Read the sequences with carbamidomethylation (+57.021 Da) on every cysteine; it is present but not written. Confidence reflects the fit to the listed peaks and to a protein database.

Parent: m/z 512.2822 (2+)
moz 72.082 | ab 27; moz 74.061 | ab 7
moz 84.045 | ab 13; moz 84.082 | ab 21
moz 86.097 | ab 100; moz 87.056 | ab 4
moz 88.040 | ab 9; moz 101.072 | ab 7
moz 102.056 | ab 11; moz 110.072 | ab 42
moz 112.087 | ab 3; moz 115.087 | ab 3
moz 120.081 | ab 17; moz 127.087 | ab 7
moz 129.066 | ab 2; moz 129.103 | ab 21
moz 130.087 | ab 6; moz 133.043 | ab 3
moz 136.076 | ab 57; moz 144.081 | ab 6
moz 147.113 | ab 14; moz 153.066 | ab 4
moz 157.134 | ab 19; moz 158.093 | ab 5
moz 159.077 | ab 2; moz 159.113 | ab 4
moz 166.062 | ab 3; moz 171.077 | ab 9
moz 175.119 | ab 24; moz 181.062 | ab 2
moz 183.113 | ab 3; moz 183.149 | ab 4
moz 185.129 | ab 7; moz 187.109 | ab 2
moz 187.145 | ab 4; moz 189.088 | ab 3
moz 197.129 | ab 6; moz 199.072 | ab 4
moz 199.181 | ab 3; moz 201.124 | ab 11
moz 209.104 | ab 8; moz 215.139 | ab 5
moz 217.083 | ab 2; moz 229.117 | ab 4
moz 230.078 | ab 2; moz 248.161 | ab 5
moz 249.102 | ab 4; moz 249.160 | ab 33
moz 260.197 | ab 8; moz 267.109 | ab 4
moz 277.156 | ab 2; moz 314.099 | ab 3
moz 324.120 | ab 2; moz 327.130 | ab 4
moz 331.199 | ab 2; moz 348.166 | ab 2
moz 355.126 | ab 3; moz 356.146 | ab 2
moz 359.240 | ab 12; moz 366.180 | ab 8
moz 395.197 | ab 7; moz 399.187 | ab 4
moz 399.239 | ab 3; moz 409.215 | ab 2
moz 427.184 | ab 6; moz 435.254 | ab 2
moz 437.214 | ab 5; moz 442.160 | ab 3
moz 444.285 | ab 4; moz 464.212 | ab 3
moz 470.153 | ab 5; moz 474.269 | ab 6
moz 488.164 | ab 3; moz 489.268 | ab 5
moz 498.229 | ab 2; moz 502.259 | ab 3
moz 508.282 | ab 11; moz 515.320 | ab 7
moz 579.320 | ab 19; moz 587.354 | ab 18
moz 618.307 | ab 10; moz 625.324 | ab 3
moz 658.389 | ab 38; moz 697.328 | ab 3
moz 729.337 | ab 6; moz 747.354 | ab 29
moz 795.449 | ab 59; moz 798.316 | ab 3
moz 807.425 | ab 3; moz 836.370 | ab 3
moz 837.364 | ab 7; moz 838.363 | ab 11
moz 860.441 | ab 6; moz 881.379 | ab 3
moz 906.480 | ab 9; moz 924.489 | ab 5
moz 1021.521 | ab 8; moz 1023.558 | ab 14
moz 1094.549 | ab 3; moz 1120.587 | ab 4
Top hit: VEHALDALR
Match confidence: 99%
Modifications: none; Elemental formula: C44H74N14O14; Precursor error: -1.0 ppm; Share of listed intensity explained: 44%; Bond coverage: 7 of 8; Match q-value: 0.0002; Protein: 3,4-dihydroxy-2-butanone 4-phosphate synthase (ribB, A0A7H8UCU2); Precursor neutral mass: 1022.550 Da; Order not fixed by the main ion series: A7-L8
Matched peaks:
immonium V: 72.082
immonium E-H2O: 84.045
immonium L/I: 86.097
immonium D: 88.040
immonium E: 102.056
immonium H: 110.072
immonium R-NH3: 112.087
y_1-NH3: 158.093
y_1: 175.119
a_2: 201.124
b_2: 229.117
b_3-H2O: 348.166
y_3: 359.240
b_3: 366.180
b_4: 437.214
y_4: 474.269
y_5: 587.354
y_6: 658.389
y_7: 795.449
y_8-H2O: 906.480
y_8: 924.489
p: 1023.558

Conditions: In terms of species, the sample is from Enterobacter cloacae. Conditions of this sample: strain: ATCC 23355; material: cell lysate; extract: streptavidin enrichment of click-labelled proteins. Protease: trypsin. Tandem mass spectra were obtained on Q Exactive Plus. Fragment peaks have been charge-reduced to 1+ wherever their charge could be determined.